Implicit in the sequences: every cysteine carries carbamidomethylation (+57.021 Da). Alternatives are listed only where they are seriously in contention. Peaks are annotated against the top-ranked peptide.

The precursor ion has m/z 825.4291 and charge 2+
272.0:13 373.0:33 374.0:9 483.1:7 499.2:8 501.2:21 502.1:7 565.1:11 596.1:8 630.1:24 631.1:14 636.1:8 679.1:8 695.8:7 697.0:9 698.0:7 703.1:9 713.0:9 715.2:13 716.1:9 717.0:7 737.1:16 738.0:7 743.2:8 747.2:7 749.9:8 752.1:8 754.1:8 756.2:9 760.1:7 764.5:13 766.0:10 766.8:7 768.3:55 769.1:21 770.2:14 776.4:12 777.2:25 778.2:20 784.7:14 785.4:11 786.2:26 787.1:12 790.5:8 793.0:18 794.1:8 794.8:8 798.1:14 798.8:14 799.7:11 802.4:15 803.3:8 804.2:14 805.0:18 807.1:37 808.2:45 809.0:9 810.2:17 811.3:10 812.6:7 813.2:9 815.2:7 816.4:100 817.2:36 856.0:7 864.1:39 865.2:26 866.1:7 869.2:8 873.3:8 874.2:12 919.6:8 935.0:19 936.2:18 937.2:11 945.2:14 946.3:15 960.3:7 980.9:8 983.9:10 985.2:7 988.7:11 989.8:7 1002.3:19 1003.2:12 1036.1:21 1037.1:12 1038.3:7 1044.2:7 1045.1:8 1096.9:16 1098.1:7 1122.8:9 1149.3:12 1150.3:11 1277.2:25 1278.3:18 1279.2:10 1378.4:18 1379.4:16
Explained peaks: y2 at 272.0 | y3 at 373.0 | y3 13C at 374.0 | y4 or b6 at 501.2 | b7-18 at 596.1 | y5 at 630.1 | b8 at 715.2 | y6-17 at 760.1 | b9-18 at 768.3 | b9-18 13C at 769.1 | y6 at 777.2 | b9 at 786.2 | b9 13C at 787.1 | parent-18^2 at 816.4 | y7 at 864.1 | y7 13C at 865.2 | b10 at 873.3 | b11-18 at 1002.3 | b11-18 13C at 1003.2 | y9 at 1036.1 | y9 13C at 1037.1 | y10 or b12 at 1149.3 | b14 at 1378.4 | b14 13C at 1379.4
Shortlist: {"SASIAALTASFEQTPR": "99%"}
Modified residues: none | Elemental formula: C71H116N20O25 | Intensity explained: 38% | Backbone bonds with an ion: 7 of 15 | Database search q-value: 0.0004 | Observed mass: 1648.844 Da | Order not fixed by the main ion series: S1-L7, E12-Q13, P15-R16

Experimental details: The sample was digested using trypsin. Precursors were fragmented using CID. Fragment masses are of low resolution, good to about 0.5 m/z.